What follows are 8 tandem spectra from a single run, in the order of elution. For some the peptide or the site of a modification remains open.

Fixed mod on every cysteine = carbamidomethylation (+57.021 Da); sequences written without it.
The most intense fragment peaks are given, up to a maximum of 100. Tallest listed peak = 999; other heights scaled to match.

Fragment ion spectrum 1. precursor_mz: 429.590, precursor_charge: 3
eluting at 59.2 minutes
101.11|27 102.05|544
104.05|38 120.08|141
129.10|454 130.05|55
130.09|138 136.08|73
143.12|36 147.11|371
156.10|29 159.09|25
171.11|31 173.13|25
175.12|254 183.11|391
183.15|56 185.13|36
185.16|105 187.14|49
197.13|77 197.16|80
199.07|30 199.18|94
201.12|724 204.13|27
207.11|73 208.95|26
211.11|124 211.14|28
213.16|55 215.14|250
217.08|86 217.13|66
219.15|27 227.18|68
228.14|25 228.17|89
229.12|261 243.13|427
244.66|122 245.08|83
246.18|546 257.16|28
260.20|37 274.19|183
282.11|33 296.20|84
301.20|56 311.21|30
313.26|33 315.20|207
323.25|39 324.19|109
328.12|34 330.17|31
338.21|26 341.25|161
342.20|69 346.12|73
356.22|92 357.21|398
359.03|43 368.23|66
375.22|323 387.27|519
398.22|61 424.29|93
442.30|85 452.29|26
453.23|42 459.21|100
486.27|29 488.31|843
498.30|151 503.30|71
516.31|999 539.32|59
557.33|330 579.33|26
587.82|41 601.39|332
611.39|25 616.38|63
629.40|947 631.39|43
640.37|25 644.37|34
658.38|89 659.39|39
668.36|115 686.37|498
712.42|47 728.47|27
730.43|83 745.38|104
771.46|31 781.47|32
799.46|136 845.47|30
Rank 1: KVITDELIEVK (prob. 0.99)
Monoisotopic mass: 1285.7493 Da; Intensity explained: 45%; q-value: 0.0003; Precursor neutral mass: 1285.748 Da
Assignments: 147.11 = y_1 | 246.18 = y_2 | 375.22 = y_3 | 488.31 = y_4 | 244.66 = y_4^2 | 601.39 = y_5 | 301.20 = y_5^2 | 730.43 = y_6 | 845.47 = y_7 | 228.17 = b_2 | 341.25 = b_3 | 442.30 = b_4 | 557.33 = b_5 | 686.37 = b_6 | 799.46 = b_7 | 129.10 = y_1-H2O | 130.09 = y_1-NH3 | 357.21 = y_3-H2O | 712.42 = y_6-H2O | 211.14 = b_2-NH3 | 323.25 = b_3-H2O | 424.29 = b_4-H2O | 539.32 = b_5-H2O | 668.36 = b_6-H2O | 101.11 = a_1 | 313.26 = a_3 | 658.38 = a_6 | 771.46 = a_7 | 324.19 = internal IEV-H2O | 328.12 = internal TDE-H2O | 330.17 = internal ITD | 338.21 = internal ELI-H2O | 342.20 = internal IEV | 346.12 = internal TDE | 356.22 = internal ELI | 459.21 = internal ITDE | 102.05 = imm. E

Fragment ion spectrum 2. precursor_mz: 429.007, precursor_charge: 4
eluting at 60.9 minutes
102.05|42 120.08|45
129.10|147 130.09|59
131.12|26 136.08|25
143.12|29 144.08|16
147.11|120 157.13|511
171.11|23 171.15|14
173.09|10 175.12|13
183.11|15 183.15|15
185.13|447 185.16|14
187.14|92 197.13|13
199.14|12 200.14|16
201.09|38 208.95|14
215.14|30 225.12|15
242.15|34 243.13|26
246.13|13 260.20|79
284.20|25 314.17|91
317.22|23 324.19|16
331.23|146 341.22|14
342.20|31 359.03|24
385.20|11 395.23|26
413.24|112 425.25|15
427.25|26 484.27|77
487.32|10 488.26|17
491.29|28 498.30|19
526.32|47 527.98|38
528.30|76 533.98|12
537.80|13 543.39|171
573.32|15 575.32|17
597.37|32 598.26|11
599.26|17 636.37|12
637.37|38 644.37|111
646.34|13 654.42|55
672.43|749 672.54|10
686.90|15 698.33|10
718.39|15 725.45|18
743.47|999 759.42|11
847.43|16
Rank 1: LQVVKAVKEACGLGLK (prob. 0.90)
Monoisotopic mass: 1712.0019 Da; Intensity explained: 14%; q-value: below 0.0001; Precursor neutral mass: 1711.999 Da
Assignments: 147.11 = y_1 | 260.20 = y_2 | 317.22 = y_3 | 487.32 = y_5 | 718.39 = y_7 | 847.43 = y_8 | 488.26 = y_9^2 | 537.80 = y_10^2 | 573.32 = y_11^2 | 637.37 = y_12^2 | 425.25 = y_12^3 | 686.90 = y_13^2 | 491.29 = y_14^3 | 533.98 = y_15^3 | 242.15 = b_2 | 341.22 = b_3 | 129.10 = y_1-H2O | 130.09 = y_1-NH3 | 225.12 = b_2-NH3 | 324.19 = b_3-NH3 | 102.05 = imm. E

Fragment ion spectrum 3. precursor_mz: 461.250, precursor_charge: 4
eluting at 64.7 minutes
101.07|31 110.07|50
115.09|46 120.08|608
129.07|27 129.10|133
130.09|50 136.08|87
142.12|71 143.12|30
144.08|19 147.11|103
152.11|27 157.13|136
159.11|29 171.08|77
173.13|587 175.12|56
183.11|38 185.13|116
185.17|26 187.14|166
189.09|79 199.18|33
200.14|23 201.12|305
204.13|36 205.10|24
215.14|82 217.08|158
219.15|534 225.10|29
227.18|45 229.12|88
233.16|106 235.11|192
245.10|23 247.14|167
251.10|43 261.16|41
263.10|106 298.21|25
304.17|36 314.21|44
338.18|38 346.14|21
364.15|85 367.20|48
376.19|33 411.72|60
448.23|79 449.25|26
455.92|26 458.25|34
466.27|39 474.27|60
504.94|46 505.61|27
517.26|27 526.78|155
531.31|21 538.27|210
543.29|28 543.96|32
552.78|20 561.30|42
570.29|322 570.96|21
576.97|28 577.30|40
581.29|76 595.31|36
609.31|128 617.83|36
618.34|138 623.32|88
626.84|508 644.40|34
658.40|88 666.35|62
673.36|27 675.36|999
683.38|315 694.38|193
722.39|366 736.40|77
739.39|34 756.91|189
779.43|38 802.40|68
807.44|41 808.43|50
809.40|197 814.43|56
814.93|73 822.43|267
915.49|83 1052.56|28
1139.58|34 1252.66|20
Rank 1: ITDFILSHIERPSGEK (prob. 0.99)
Monoisotopic mass: 1840.9683 Da; Intensity explained: 33%; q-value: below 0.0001; Precursor neutral mass: 1840.971 Da
Assignments: 147.11 = y_1 | 517.26 = y_5 | 673.36 = y_6 | 802.40 = y_7 | 915.49 = y_8 | 458.25 = y_8^2 | 1052.56 = y_9 | 526.78 = y_9^2 | 1139.58 = y_10 | 570.29 = y_10^2 | 1252.66 = y_11 | 626.84 = y_11^2 | 683.38 = y_12^2 | 455.92 = y_12^3 | 756.91 = y_13^2 | 504.94 = y_13^3 | 814.43 = y_14^2 | 543.29 = y_14^3 | 576.97 = y_15^3 | 215.14 = b_2 | 129.10 = y_1-H2O | 130.09 = y_1-NH3 | 449.25 = y_8-H2O^2 | 617.83 = y_11-H2O^2 | 187.14 = a_2 | 314.21 = internal ILS | 338.18 = internal LSH | 346.14 = internal TDF-H2O | 364.15 = internal TDF | 110.07 = imm. H | 120.08 = imm. F | 577.30 = y_15^3 M+1 | 814.93 = y_14^2 M+1
Looks chimeric with: VFGGILCR, charge 2, m/z 461.25; its peaks: 175.12 = y_1 | 247.14 = b_2 | 304.17 = b_3 | 448.23 = y_3 | 474.27 = b_5 | 618.34 = y_5 | 675.36 = y_6 | 822.43 = y_7

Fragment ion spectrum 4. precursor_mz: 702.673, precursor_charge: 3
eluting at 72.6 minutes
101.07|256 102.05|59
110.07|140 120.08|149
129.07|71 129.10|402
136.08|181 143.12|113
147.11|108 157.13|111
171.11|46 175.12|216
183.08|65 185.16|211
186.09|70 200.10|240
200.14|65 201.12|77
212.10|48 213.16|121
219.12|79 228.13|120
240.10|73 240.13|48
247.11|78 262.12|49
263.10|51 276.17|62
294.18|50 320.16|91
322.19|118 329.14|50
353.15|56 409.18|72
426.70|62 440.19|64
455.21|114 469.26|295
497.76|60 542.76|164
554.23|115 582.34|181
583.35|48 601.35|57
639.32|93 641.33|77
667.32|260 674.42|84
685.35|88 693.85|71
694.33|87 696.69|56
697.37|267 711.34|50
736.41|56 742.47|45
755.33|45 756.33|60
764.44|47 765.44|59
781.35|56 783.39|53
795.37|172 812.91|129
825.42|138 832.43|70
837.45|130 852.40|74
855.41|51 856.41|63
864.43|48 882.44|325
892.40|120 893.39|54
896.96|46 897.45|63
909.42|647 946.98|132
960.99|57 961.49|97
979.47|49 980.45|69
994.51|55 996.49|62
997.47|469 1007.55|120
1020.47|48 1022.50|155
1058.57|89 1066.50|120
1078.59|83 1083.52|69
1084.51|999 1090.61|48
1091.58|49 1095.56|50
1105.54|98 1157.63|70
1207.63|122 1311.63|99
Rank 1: TNHSGGIQGGISNGQDIFFR picked at isotope +1 (prob. 0.90)
Monoisotopic mass: 2104.0086 Da; Intensity explained: 37%; Precursor neutral mass: 2104.997 Da (M+1 peak)
Assignments: 175.12 = y_1 | 322.19 = y_2 | 469.26 = y_3 | 582.34 = y_4 | 697.37 = y_5 | 825.42 = y_6 | 882.44 = y_7 | 996.49 = y_8 | 1083.52 = y_9 | 353.15 = b_3 | 440.19 = b_4 | 554.23 = b_6 | 667.32 = b_7 | 795.37 = b_8 | 852.40 = b_9 | 426.70 = b_9^2 | 909.42 = b_10 | 455.21 = b_10^2 | 1022.50 = b_11 | 864.43 = y_7-H2O | 1066.50 = y_9-NH3 | 711.34 = y_13-NH3^2 | 639.32 = a_7 | 994.51 = a_11 | 228.13 = internal GGI | 101.07 = imm. Q | 110.07 = imm. H | 120.08 = imm. F

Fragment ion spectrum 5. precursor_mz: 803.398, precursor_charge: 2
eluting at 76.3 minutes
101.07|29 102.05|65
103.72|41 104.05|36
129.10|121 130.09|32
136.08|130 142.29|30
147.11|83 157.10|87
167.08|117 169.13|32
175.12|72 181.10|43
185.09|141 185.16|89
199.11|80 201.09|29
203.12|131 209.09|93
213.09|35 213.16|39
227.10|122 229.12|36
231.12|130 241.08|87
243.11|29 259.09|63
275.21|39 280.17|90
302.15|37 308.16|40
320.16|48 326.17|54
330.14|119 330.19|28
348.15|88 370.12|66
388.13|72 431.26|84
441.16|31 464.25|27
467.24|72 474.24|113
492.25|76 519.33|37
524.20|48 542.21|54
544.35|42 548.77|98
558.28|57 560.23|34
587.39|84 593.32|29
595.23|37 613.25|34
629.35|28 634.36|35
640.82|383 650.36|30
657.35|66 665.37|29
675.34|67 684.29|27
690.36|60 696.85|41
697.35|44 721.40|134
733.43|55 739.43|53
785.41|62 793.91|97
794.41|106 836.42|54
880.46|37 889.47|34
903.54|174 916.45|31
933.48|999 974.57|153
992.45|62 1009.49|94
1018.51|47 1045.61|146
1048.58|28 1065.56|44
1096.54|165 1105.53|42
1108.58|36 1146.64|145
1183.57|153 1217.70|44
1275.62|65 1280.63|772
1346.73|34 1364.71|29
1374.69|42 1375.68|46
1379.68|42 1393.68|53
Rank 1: EPVPSYPDANFTIR (prob. 0.99)
Monoisotopic mass: 1604.7835 Da; Intensity explained: 52%; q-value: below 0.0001; Precursor neutral mass: 1604.781 Da
Assignments: 175.12 = y_1 | 650.36 = y_5 | 721.40 = y_6 | 836.42 = y_7 | 933.48 = y_8 | 467.24 = y_8^2 | 1096.54 = y_9 | 548.77 = y_9^2 | 1183.57 = y_10 | 1280.63 = y_11 | 640.82 = y_11^2 | 1379.68 = y_12 | 690.36 = y_12^2 | 227.10 = b_2 | 326.17 = b_3 | 916.45 = y_8-NH3 | 209.09 = b_2-H2O | 308.16 = b_3-H2O | 492.25 = b_5-H2O | 102.05 = a_1 | 199.11 = a_2 | 794.41 = prec-H2O^2 | 157.10 = internal PS-CO | 167.08 = internal PS-H2O | 185.09 = internal PS | 213.09 = internal PD | 330.14 = internal PSY-H2O | 348.15 = internal PSY | 136.08 = imm. Y

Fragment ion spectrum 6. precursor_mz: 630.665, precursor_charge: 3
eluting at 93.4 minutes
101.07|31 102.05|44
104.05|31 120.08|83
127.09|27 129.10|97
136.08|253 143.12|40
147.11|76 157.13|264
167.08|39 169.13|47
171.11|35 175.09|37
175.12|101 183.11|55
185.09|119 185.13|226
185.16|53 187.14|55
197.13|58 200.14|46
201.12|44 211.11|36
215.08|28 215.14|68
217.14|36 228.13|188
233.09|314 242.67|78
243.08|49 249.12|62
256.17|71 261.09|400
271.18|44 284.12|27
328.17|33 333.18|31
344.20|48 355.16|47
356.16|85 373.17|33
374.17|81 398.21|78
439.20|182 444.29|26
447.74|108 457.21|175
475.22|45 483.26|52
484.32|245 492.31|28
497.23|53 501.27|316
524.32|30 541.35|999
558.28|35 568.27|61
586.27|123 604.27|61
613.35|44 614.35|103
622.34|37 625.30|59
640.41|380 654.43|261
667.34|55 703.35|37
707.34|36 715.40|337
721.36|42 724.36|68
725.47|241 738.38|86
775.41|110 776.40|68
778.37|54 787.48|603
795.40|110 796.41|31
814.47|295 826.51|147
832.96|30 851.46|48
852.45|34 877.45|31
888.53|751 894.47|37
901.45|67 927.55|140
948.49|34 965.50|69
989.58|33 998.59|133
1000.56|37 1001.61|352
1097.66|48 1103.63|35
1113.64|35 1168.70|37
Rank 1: ALAMDEGVNYTAGLPVIR (prob. 0.70); else ALAMDEGVNYTALGPVIR (prob. 0.25)
The order of two neighbouring residues is in doubt.
Precursor neutral mass: 1888.973 Da
Assignments (best match): 175.12 = y_1 | 484.32 = y_4 | 242.67 = y_4^2 | 654.43 = y_6 | 725.47 = y_7 | 826.51 = y_8 | 989.58 = y_9 | 1103.63 = y_10 | 185.13 = b_2 | 256.17 = b_3 | 271.18 = y_2-NH3 | 157.13 = a_2 | 102.05 = imm. E | 104.05 = imm. M | 136.08 = imm. Y
Looks chimeric with: INPADNVAVAIVTLPAGEK, charge 3, m/z 631.35; its peaks: 147.11 = y_1 | 228.13 = b_2 | 333.18 = y_3 | 501.27 = y_5 | 614.35 = y_6 | 625.30 = b_6 | 715.40 = y_7 | 724.36 = b_7 | 795.40 = b_8 | 814.47 = y_8 | 894.47 = b_9 | 927.55 = y_9 | 965.50 = b_10 | 998.59 = y_10 | 1097.66 = y_11

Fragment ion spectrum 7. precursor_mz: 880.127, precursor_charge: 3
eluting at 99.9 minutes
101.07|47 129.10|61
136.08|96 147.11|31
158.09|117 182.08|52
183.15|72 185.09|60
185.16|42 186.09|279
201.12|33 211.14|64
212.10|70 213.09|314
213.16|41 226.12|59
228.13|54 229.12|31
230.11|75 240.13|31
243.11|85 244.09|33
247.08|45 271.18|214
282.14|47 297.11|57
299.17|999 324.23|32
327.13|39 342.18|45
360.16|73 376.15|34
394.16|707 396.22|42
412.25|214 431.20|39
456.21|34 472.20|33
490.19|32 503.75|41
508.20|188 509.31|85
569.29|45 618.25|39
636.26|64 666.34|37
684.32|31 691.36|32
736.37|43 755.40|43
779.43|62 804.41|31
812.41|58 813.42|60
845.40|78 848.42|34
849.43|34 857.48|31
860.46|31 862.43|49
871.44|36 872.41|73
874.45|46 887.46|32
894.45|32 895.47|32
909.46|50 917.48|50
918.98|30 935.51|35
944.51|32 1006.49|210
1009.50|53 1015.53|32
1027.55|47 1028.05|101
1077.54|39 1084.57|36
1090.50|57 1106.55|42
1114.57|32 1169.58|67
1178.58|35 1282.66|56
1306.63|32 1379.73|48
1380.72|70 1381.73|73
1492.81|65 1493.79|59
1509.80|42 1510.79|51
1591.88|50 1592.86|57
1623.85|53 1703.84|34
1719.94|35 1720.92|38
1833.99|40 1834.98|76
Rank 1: NALLPLPQTEIDKSNGVLVQNPDY (prob. 0.90)
Monoisotopic mass: 2637.3650 Da; Intensity explained: 61%; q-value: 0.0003; Precursor neutral mass: 2637.359 Da
Assignments: 182.08 = y_1 | 297.11 = y_2 | 394.16 = y_3 | 508.20 = y_4 | 636.26 = y_5 | 848.42 = y_7 | 186.09 = b_2 | 299.17 = b_3 | 412.25 = b_4 | 509.31 = b_5 | 376.15 = y_3-H2O | 490.19 = y_4-H2O | 618.25 = y_5-H2O | 282.14 = b_3-NH3 | 887.46 = b_17-NH3^2 | 158.09 = a_2 | 271.18 = a_3 | 874.45 = prec-NH3^3 | 183.15 = internal LP-CO | 185.09 = internal PD-CO | 185.16 = internal VL-CO | 201.12 = internal ID-CO | 211.14 = internal LP | 212.10 = internal NP | 213.09 = internal PD | 213.16 = internal VL | 226.12 = internal PQ | 228.13 = internal VQ | 229.12 = internal ID | 230.11 = internal QT | 243.11 = internal QN | 324.23 = internal LLP | 327.13 = internal NPD | 342.18 = internal VQN | 456.21 = internal PQTE | 569.29 = internal PQTEI | 666.34 = internal PLPQTE | 101.07 = imm. Q | 136.08 = imm. Y | 849.43 = y_7 M+1

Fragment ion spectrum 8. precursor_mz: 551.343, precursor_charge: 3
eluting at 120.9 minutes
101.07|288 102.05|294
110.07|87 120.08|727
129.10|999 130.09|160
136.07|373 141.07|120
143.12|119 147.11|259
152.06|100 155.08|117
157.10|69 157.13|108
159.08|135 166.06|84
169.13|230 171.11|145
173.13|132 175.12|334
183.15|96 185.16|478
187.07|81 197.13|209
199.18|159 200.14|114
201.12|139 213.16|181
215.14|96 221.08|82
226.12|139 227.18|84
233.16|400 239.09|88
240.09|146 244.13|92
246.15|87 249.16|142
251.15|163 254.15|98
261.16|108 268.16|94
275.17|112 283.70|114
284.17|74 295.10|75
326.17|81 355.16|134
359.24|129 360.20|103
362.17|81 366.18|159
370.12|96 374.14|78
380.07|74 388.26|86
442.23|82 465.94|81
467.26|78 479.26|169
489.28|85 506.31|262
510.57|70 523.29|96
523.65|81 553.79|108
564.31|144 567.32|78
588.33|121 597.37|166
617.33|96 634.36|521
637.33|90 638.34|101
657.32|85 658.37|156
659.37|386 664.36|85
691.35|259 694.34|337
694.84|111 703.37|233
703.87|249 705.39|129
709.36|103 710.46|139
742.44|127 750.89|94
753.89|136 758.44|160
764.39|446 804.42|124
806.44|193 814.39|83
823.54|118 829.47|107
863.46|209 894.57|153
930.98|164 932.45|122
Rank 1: KINQILLAVADAALAK (prob. 0.90)
Monoisotopic mass: 1651.0032 Da; Intensity explained: 21%; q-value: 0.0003; Source protein: Gamma-glutamyl phosphate reductase (proA, A0AAQ0RQF1); Protein positions: 24-39; Precursor neutral mass: 1651.007 Da
Assignments: 147.11 = y_1 | 588.33 = y_6 | 659.37 = y_7 | 758.44 = y_8 | 829.47 = y_9 | 597.37 = b_5 | 710.46 = b_6 | 823.54 = b_7 | 894.57 = b_8 | 129.10 = y_1-H2O | 130.09 = y_1-NH3 | 200.14 = y_2-H2O | 201.12 = y_2-NH3 | 467.26 = b_4-NH3 | 101.07 = imm. Q
Looks chimeric with: IHDLPDPEKLDNLAQFIAR, charge 4, m/z 552.04; its peaks: 175.12 = y_1 | 246.15 = y_2 | 251.15 = b_2 | 359.24 = y_3 | 366.18 = b_3 | 479.26 = b_4 | 506.31 = y_4 | 634.36 = y_5

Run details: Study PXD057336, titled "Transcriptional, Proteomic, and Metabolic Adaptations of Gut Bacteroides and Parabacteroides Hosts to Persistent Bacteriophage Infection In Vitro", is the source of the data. Protein digestion was performed with trypsin. Instrument: Orbitrap Exploris 480, HCD.